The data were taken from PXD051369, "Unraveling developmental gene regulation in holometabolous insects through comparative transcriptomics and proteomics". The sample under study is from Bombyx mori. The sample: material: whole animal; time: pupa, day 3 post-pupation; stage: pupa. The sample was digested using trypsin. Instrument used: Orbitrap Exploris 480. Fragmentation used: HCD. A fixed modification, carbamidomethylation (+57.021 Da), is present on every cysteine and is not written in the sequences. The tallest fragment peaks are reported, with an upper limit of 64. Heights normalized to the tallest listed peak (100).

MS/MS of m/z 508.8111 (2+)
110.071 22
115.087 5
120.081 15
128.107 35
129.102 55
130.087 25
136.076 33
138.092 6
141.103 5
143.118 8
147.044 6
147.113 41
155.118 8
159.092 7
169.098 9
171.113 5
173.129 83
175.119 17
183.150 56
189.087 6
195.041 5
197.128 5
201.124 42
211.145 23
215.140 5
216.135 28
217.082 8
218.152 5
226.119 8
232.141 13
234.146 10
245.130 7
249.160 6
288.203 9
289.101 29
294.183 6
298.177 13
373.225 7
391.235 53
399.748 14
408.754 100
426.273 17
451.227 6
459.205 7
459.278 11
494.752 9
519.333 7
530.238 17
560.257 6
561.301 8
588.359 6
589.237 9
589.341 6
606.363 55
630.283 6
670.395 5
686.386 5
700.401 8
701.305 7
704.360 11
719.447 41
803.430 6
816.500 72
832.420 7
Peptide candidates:
* VTPLSKPFK	high, 99%
Formula: C49H81N11O12 | Calculated monoisotopic mass: 1015.6066 Da | Intensity explained: 67% | Bonds covered: 8 of 8 | From protein: Gelsolin-like domain-containing protein (A0A8R2HNI6) | Residues: 309-317 | Organism: Bombyx mori | Order not shown by the fragments: none
Peak annotations:
110.071 22 none
115.087 5 none
120.081 15 immonium F
128.107 35 none
129.102 55 y1-H2O
130.087 25 y1-NH3
136.076 33 none
138.092 6 none
141.103 5 none
143.118 8 none
147.044 6 none
147.113 41 y1
155.118 8 none
159.092 7 none
169.098 9 none
171.113 5 none
173.129 83 a2
175.119 17 none
183.150 56 internal PL-CO
189.087 6 none
195.041 5 none
197.128 5 none
201.124 42 b2
211.145 23 internal PL
215.140 5 none
216.135 28 internal SK
217.082 8 none
218.152 5 none
226.119 8 none
232.141 13 none
234.146 10 none
245.130 7 internal PF
249.160 6 none
288.203 9 none
289.101 29 none
294.183 6 y2
298.177 13 b3
373.225 7 y3-H2O
391.235 53 y3
399.748 14 y7-H2O²⁺
408.754 100 y7²⁺
426.273 17 internal PLSK
451.227 6 none
459.205 7 none
459.278 11 y8²⁺
494.752 9 none
519.333 7 y4
530.238 17 none
560.257 6 none
561.301 8 none
588.359 6 none
589.237 9 none
589.341 6 y5-NH3
606.363 55 y5
630.283 6 none
670.395 5 internal PLSKPF
686.386 5 none
700.401 8 none
701.305 7 none
704.360 11 none
719.447 41 y6
803.430 6 none
816.500 72 y7
832.420 7 none